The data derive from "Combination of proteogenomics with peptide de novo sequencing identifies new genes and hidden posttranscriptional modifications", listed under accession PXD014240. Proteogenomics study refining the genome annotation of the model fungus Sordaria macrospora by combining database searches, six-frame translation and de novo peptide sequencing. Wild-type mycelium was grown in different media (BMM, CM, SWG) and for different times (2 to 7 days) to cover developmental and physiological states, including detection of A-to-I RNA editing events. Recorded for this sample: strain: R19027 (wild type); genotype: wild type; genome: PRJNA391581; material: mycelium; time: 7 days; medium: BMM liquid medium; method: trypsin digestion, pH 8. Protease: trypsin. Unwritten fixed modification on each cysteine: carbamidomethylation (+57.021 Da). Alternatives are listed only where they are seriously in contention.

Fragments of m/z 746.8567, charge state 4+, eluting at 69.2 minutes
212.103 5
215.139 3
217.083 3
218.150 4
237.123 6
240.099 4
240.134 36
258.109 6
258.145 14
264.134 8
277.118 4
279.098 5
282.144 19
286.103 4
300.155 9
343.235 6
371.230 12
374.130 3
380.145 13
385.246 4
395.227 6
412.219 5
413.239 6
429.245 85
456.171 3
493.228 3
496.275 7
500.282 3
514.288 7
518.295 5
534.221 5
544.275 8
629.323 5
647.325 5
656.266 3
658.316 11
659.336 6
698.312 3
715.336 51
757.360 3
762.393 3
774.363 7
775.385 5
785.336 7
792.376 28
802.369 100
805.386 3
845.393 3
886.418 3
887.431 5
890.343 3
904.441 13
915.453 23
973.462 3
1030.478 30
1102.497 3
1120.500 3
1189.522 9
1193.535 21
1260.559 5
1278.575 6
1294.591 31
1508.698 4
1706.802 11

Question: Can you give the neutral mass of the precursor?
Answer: By the relation M = (m/z − 1.00728) × 4, M is 2983.398 Da.

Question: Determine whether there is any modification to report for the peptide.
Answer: Negative.

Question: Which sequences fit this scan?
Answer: GTVIFEQESESAPTTITYDISGNDPNAK
ID confidence: 0.99
Close rivals: -

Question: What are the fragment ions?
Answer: {"802.37": "y8", "429.25": "y4", "715.34": "y7", "240.13": "b3-18", "1294.59": "y12", "1030.48": "y10", "915.45": "y9", "1193.54": "y11", "282.14": "PTT-18 internal", "258.15": "b3", "380.15": "TYD internal", "904.44": "b8", "371.23": "b4", "658.32": "y6", "1706.80": "y16", "1189.52": "b11-18", "300.16": "PTT internal", "544.28": "y5", "514.29": "PTTIT internal", "785.34": "y8-17", "258.11": "EQ internal", "413.24": "PTTI internal", "1278.58": "b12", "343.24": "a4", "534.22": "FEQE internal", "1260.56": "b12-18", "518.30": "b5", "279.10": "YD internal", "629.32": "b6-18", "775.39": "b7", "212.10": "PN internal", "412.22": "y4-17", "218.15": "y2", "240.10": "EQ-18 internal", "1508.70": "y14", "277.12": "FE internal", "805.39": "y15(2+)", "215.14": "TI internal", "698.31": "y7-17", "845.39": "y16-17(2+)", "1120.50": "b10", "493.23": "ITYD internal", "886.42": "b8-18", "1102.50": "b10-18", "374.13": "SGND internal", "217.08": "ES internal", "973.46": "b9-18", "500.28": "b5-18"}

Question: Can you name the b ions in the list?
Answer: b3, b4, b5, b7, b8, b10 and b12.